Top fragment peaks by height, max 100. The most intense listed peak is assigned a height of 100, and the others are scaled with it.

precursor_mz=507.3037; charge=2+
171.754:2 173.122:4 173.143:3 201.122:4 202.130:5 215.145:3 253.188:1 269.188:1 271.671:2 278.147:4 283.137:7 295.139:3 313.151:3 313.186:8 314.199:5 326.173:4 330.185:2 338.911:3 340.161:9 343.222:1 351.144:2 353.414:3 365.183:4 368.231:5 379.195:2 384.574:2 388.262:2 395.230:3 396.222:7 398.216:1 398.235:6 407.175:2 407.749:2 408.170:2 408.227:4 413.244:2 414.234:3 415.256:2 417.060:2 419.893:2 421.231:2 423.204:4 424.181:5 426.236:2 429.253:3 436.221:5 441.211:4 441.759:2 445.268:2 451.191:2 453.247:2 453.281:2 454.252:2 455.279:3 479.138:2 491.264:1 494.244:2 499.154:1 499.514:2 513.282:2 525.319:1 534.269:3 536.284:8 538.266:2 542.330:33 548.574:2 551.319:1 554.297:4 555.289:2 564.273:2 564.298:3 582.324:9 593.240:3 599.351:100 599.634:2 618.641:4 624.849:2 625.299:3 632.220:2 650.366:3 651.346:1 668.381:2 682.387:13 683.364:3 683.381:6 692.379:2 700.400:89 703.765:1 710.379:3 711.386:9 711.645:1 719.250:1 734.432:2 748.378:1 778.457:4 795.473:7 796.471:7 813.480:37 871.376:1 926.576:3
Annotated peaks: 388.262 = y3; 445.268 = y4; 542.330 = y5; 271.671 = y5++; 599.351 = y6; 700.400 = y7; 813.480 = y8; 926.576 = y9; 201.122 = b2; 415.256 = b4; 582.324 = y6-NH3; 682.387 = y7-H2O; 683.364 = y7-NH3; 795.473 = y8-H2O; 796.471 = y8-NH3; 398.235 = y8-H2O++; 455.279 = y9-NH3++; 551.319 = b6-H2O; 313.151 = internal TGPG; 340.161 = internal GPGQ; 396.222 = internal PGQL
Interpretation: SLLTGPGQLK
Estimated probability: 0.99
Modified residues: none
Precursor mass error: +1.1 ppm
Intensity explained: 60%

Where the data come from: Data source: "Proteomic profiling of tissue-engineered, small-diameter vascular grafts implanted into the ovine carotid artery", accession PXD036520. Sample species: Ovis aries. Digestion protease: trypsin. Run on timsTOF Pro.